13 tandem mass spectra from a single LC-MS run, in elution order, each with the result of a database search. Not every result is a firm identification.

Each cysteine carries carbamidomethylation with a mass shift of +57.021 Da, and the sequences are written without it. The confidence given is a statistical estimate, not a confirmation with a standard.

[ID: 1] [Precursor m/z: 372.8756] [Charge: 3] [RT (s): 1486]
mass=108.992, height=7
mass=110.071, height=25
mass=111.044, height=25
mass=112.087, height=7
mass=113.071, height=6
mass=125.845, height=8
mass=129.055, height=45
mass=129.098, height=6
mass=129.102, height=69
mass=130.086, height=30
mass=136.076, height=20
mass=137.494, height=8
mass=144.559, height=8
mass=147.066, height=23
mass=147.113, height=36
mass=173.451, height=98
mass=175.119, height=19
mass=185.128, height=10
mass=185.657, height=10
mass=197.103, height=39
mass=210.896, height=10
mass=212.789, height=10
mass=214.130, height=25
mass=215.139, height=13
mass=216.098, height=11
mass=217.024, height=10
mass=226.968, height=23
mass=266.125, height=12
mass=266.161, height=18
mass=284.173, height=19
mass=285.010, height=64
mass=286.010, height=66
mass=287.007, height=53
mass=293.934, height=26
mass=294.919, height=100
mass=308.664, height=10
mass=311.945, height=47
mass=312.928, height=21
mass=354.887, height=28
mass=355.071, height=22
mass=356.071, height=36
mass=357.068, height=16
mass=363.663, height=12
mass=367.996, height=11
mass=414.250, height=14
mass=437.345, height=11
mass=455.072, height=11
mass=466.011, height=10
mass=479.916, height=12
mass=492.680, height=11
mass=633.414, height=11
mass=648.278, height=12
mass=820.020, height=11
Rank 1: unassigned

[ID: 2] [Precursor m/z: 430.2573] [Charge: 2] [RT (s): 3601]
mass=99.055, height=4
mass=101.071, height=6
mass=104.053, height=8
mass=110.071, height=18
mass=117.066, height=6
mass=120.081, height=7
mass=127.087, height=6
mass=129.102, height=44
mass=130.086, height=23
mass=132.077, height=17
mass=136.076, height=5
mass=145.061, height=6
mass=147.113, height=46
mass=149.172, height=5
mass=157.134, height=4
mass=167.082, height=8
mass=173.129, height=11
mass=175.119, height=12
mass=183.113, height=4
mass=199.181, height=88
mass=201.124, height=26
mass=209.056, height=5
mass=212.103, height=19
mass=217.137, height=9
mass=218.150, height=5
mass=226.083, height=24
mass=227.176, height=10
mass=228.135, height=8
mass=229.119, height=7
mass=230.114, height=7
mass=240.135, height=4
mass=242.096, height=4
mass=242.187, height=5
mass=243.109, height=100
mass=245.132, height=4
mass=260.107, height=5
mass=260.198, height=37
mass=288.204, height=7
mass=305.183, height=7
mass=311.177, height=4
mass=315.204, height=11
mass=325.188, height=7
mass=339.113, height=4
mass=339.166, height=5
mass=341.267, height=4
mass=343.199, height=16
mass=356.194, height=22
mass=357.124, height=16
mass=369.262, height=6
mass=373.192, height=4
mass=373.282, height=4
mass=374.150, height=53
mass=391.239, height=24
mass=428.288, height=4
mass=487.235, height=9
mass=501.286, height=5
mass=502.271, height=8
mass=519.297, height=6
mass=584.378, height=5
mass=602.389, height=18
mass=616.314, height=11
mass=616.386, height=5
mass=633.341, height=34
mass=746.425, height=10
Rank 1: LINQMLK
Estimated probability: 95%
Formula: C38H70N10O10S
Protein: Magnesium transporter MgtE (mgtE, D5RBD4)
Location: 120-126
Interpreted peaks:
101.07 → imm Q
104.05 → imm M
129.10 → y1-H2O
130.09 → y1-NH3
147.11 → y1
199.18 → a2
227.18 → b2
242.19 → y2-H2O
260.20 → y2
356.19 → internal INQ
373.19 → internal QML
374.15 → internal NQM
391.24 → y3
487.24 → internal INQM
501.29 → y4-H2O
502.27 → y4-NH3
519.30 → y4
616.31 → y5-NH3
633.34 → y5
746.43 → y6

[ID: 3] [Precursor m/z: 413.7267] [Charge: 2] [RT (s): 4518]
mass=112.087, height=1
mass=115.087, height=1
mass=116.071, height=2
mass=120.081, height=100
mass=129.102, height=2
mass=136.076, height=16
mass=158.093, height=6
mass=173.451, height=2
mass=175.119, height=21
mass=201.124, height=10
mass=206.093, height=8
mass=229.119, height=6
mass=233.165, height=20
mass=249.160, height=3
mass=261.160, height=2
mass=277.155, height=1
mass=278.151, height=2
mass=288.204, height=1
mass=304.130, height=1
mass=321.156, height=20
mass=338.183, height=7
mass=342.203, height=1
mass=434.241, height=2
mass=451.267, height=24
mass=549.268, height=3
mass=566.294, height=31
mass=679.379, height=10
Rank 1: unknown

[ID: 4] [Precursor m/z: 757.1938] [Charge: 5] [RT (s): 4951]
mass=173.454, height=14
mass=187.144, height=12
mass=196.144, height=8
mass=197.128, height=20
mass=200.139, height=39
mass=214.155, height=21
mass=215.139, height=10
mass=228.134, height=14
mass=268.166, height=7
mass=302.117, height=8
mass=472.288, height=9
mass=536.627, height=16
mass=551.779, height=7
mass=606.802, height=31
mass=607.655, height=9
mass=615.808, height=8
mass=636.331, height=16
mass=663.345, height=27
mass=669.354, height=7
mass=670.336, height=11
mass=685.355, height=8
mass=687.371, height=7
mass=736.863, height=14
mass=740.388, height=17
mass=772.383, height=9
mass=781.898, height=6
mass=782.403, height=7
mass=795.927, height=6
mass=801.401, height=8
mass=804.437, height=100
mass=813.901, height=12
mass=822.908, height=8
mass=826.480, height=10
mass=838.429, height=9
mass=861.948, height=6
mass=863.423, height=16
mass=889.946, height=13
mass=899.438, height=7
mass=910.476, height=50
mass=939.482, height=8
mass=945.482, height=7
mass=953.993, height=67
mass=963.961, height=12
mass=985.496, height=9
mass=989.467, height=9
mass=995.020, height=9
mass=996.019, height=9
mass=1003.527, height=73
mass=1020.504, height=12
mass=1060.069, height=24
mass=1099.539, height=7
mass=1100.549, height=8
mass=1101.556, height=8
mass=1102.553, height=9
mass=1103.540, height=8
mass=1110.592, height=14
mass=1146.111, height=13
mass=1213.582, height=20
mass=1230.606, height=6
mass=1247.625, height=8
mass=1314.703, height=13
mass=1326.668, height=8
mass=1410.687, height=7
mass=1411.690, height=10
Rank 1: none found
Several fragments fit a peptide of similar m/z: NIIEGDTIYFNCPEKPVTR (3+), giving b2 228.13, y4 472.29, y7 826.48, y9 1100.55, y10 1247.63, y11 1410.69

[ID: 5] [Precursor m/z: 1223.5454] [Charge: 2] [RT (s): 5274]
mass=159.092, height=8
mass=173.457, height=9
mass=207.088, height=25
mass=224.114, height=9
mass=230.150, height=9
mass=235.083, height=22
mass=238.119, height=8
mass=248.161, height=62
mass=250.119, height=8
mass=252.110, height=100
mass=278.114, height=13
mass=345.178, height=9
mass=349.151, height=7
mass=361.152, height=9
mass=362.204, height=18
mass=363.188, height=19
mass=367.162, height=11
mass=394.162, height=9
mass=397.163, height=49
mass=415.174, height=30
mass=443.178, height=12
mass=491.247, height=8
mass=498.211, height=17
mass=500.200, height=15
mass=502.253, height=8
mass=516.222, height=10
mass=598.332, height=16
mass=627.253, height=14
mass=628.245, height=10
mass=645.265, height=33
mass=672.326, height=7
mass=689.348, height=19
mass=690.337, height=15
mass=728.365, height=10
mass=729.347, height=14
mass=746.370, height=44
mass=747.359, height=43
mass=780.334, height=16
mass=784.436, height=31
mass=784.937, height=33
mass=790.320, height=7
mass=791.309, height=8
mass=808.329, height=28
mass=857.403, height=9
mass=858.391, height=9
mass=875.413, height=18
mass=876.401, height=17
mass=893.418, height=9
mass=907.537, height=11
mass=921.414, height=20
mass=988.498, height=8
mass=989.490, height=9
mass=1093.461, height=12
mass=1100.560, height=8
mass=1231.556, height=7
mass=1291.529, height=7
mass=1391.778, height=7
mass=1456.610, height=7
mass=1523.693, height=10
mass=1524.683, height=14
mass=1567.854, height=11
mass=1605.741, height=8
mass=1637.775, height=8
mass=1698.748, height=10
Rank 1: not identified

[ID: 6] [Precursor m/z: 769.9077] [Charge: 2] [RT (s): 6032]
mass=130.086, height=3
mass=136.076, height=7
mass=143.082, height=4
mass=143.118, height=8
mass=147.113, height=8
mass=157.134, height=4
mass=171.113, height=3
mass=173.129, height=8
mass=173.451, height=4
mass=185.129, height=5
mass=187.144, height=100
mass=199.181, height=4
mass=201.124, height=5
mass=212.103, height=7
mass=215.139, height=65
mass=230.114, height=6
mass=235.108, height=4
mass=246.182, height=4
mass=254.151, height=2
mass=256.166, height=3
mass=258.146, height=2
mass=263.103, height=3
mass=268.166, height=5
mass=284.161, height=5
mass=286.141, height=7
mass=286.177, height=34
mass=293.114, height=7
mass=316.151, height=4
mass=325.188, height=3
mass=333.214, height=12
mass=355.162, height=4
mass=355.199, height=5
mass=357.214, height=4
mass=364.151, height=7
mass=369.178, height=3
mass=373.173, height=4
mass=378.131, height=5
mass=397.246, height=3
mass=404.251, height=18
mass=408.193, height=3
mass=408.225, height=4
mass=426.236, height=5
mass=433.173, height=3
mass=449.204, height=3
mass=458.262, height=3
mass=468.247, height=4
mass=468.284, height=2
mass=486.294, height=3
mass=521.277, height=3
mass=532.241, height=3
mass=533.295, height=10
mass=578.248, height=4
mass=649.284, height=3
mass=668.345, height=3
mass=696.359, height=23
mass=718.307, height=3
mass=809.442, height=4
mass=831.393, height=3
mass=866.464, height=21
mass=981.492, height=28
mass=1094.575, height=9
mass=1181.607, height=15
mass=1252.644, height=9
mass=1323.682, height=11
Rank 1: unknown

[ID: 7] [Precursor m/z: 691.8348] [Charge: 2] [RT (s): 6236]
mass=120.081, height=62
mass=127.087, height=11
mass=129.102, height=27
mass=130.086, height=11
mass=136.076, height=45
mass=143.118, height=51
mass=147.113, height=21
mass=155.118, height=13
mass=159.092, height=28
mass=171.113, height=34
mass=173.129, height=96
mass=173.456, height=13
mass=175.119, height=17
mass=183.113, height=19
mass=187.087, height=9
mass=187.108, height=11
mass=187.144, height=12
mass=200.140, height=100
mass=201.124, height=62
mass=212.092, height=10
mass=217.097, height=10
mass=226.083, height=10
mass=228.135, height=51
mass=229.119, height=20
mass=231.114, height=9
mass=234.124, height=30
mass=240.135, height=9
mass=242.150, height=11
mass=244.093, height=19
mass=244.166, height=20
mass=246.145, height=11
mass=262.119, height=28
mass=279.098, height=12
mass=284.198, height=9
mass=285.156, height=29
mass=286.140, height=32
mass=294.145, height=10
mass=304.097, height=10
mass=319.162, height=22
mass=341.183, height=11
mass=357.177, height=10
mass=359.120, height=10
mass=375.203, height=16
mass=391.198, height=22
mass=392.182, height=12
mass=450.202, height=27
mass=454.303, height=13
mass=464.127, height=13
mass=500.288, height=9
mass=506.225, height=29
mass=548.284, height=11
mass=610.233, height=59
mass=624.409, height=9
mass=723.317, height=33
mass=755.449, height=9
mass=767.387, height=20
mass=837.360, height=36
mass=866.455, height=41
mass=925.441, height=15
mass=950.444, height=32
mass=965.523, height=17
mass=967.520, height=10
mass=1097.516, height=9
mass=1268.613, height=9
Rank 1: GLNFLNICMGDK via the M+1 peak
Estimated probability: 90%
Formula: C59H96N16O18S2
Interpreted peaks:
120.08 → imm F
129.10 → y1-H2O
130.09 → y1-NH3
143.12 → a2
147.11 → y1
171.11 → b2
285.16 → b3
304.10 → internal MGD
319.16 → y3
375.20 → internal LNF
450.20 → y4
464.13 → internal CMGD
610.23 → y5
723.32 → y6
837.36 → y7
950.44 → y8
1097.52 → y9
Looks chimeric with: IGDMVVNSLMFR (2+), giving y1 175.12, b3 286.14, y6 767.39, y7 866.46, y8 965.52, y11 1268.61

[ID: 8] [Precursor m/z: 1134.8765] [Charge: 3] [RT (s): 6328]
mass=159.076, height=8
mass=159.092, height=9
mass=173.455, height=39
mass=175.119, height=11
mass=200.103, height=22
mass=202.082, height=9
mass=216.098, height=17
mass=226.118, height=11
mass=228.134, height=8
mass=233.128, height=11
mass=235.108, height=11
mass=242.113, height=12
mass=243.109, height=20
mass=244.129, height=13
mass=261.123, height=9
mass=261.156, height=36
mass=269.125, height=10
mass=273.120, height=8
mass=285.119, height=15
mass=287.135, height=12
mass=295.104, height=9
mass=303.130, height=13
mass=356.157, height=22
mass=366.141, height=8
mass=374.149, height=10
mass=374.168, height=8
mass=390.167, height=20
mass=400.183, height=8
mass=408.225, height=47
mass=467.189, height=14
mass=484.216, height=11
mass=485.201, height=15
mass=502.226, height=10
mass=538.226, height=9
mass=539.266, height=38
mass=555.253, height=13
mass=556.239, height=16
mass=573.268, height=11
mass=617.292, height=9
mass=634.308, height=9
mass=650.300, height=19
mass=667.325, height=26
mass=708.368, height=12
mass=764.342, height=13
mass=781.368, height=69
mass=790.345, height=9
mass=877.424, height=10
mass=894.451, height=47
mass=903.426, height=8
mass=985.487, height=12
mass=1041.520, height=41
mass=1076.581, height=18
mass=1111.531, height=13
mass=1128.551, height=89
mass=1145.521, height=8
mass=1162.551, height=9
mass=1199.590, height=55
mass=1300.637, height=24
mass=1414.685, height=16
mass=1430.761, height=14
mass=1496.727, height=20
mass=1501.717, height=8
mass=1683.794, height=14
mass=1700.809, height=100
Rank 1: unknown

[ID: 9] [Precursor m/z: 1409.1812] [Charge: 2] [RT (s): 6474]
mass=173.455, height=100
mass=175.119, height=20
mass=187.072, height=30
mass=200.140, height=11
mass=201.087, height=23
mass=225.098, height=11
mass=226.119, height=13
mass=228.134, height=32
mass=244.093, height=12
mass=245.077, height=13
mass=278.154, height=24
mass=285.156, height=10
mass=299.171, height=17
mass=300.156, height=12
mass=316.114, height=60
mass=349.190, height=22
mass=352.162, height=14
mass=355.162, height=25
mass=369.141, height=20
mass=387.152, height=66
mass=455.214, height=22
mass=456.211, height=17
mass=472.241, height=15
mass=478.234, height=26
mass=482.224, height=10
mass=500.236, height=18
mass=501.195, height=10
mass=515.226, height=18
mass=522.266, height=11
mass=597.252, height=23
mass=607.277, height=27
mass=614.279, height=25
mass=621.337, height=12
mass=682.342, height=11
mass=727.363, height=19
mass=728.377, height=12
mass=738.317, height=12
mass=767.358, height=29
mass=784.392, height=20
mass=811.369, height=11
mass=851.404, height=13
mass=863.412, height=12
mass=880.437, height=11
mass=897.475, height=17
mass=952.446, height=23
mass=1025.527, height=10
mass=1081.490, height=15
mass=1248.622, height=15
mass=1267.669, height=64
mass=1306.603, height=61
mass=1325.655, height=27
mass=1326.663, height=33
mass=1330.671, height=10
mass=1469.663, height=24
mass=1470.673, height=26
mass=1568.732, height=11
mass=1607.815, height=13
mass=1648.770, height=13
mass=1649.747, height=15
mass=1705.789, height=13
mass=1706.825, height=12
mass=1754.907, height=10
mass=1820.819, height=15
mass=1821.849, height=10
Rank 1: ADEALNVGLVNH[Oxidation]VYPQETLMEEAMK
Estimated probability: 90%
Formula: C121H193N31O42S2
Interpreted peaks:
187.07 → b2
278.15 → y2
299.17 → internal ALN
316.11 → b3
349.19 → y3
355.16 → internal PQE
369.14 → b4-H2O
387.15 → b4
456.21 → internal PQET
472.24 → a5
478.23 → y4
482.22 → b5-H2O
500.24 → b5
597.25 → b6-NH3
607.28 → y5
614.28 → b6
738.32 → y6
851.40 → y7
952.45 → y8
1081.49 → y9
1306.60 → y11
1330.67 → b13-H2O
1469.66 → y12
1470.67 → y12 M+1
1568.73 → y13

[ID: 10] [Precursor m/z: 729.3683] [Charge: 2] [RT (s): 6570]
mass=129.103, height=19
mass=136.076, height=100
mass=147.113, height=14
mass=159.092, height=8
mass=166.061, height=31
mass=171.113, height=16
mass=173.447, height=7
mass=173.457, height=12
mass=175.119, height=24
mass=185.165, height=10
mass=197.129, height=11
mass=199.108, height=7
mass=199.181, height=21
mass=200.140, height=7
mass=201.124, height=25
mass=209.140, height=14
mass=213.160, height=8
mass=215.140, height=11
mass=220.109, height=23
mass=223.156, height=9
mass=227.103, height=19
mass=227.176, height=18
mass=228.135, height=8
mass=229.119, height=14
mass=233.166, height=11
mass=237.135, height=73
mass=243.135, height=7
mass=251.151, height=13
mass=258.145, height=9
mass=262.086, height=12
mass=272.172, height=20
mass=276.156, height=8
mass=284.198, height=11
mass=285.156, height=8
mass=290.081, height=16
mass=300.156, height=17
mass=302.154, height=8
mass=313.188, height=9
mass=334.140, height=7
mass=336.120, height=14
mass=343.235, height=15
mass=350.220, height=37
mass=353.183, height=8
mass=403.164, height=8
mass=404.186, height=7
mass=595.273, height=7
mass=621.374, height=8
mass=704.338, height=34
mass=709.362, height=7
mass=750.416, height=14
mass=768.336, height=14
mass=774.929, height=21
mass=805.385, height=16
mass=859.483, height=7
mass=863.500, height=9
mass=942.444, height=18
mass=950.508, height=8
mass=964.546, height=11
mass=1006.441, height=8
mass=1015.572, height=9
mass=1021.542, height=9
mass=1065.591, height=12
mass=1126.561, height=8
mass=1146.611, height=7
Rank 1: no reliable match

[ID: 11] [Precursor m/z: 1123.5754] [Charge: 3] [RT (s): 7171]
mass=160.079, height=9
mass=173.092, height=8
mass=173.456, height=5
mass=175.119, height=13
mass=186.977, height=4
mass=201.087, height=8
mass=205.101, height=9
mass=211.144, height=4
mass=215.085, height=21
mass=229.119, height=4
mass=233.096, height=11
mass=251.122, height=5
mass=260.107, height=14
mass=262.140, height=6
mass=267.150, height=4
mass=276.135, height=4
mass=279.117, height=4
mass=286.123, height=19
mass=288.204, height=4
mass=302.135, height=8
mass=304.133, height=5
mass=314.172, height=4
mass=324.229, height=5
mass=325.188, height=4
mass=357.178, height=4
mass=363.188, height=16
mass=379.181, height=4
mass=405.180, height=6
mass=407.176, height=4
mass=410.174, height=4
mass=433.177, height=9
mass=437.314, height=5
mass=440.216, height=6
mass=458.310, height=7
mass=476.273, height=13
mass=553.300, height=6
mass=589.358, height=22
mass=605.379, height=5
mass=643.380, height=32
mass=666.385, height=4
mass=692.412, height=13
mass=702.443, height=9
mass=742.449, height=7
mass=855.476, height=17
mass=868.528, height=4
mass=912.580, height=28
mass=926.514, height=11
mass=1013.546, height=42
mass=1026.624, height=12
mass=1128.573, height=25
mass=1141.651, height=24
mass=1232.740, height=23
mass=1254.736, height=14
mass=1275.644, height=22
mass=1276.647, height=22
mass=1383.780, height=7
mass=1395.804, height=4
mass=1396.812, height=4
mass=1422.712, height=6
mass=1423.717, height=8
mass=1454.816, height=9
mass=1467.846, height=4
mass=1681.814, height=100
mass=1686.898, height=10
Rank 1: unknown

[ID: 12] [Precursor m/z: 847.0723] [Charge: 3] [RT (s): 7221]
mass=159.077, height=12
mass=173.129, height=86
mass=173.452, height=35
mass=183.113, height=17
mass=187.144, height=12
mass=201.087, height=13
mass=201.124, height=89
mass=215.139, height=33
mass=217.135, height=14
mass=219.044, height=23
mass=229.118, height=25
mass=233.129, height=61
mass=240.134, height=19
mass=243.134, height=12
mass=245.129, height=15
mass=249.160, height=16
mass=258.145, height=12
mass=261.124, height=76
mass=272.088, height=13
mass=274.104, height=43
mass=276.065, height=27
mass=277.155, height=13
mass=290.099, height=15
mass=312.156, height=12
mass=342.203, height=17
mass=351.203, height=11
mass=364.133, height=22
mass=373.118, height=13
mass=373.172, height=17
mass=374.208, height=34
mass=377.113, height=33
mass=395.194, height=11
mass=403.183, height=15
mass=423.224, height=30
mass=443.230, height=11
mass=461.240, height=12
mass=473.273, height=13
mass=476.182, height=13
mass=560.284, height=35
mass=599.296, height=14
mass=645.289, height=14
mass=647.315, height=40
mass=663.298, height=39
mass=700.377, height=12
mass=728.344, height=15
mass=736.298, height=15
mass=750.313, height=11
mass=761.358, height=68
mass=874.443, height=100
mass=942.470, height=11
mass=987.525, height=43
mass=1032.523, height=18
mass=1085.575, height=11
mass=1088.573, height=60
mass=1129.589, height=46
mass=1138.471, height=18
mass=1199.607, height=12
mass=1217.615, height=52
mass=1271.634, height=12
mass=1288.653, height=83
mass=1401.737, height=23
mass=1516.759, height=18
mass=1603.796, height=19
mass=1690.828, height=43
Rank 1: no peptide assigned

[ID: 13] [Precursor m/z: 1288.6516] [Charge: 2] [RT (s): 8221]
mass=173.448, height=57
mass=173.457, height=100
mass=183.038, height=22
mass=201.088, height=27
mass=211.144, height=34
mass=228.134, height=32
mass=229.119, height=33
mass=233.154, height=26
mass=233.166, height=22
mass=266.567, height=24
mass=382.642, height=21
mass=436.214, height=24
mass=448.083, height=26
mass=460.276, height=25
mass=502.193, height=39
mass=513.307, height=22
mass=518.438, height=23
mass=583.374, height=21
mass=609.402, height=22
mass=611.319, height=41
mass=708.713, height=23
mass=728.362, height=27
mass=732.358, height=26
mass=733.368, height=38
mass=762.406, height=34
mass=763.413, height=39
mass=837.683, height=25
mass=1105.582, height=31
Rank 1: unassigned

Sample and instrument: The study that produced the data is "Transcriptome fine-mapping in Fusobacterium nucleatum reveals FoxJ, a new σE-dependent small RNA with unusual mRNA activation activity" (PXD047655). Sampled organism(s): Fusobacterium nucleatum subsp. nucleatum ATCC 23726. Sample details: strain: ATCC 23726; material: cells; genome: NZ_CP028109.1. Digestion protease: trypsin. Acquisition details: instrument Orbitrap Fusion, fragmentation HCD.